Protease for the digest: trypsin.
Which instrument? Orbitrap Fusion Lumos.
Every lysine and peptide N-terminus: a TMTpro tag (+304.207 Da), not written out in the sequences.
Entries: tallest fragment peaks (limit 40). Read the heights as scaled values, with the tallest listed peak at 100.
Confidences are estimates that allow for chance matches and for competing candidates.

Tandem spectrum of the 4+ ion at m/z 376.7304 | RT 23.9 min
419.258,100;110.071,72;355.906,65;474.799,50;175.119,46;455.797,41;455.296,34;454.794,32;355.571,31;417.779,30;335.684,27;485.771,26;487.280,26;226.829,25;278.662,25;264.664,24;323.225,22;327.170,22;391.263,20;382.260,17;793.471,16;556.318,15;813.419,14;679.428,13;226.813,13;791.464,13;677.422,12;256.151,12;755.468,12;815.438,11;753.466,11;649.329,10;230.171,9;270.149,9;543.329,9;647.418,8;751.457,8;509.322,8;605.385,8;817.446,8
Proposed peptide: NHNAVGKR
P(correct): 0.99
Molecular formula: C52[13C]14H112N18[15N]4O17; Error: -0.1 ppm; Matched intensity: 47%; Backbone bonds with an ion: 5 of 7; Precursor neutral mass: 1502.892 Da
Assigned peaks: imm. H (110.07), y1 (175.12), b2-NH3²⁺ (270.15), b2²⁺ (278.66), b3-NH3²⁺ (327.17), b3²⁺ (335.68), y4²⁺ (382.26), a1 (391.26), y5²⁺ (417.78), b1 (419.26), y6²⁺ (474.80), y7²⁺ (543.33), b2 (556.32), y3-NH3 (647.42)